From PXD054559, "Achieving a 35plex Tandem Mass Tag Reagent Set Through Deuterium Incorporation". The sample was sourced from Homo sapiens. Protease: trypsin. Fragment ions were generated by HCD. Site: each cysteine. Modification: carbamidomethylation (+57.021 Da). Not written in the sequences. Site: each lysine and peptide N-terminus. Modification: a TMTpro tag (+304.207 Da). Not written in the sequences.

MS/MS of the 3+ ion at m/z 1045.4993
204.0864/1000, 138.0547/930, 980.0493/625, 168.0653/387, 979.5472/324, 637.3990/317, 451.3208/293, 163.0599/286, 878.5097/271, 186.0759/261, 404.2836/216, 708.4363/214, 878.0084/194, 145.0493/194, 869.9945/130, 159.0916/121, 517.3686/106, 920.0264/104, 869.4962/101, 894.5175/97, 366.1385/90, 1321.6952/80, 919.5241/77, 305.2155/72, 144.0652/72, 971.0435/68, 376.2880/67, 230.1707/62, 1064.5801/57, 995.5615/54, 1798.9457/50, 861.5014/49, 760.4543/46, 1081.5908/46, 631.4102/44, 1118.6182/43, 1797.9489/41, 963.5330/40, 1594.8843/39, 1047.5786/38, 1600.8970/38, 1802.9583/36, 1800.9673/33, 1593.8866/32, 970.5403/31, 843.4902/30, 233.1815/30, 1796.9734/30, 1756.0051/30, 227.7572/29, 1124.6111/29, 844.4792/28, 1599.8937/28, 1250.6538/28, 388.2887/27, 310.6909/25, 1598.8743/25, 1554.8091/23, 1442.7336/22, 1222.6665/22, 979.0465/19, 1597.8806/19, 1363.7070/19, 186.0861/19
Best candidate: VIN(+1378.48)ETWAWK at M+1
Assignment confidence: 90%
Modified residues: an N-glycan of composition HexNAc2Hex6 on N3; Molecular formula: C123[13C]14H215N17[15N]4O60; Theoretical neutral mass: 3132.4769 Da; Intensity explained: 76%; Backbone bonds with an ion: 8 of 8; Protein match: Hypoxia up-regulated protein 1 (HYOU1, Q9Y4L1); Precursor neutral mass: 3133.476 Da (M+1 peak); Order not shown by the fragments: none
Assigned peaks:
ion	m/z
HexNAc fragment	138.0547
HexNAc fragment	144.0652
imm(W)	159.0916
HexNAc-2H2O	168.0653
HexNAc-H2O	186.0759
HexNAc	204.0864
cleaved tag	305.2155
y2-NH3++	310.6909
HexHexNAc	366.1385
a1	376.2880
b1	404.2836
y1	451.3208
b2	517.3686
b3	631.4102
y2	637.3990
y3	708.4363
b4	760.4543
b5-H2O	843.4902
b5-NH3	844.4792
b5	861.5014
Y0++	878.0084
Y0++ 13C	878.5097
y4	894.5175
Y1++	979.5472
Y1++ 13C	980.0493
y5	995.5615
b6	1047.5786
b7	1118.6182
y6	1124.6111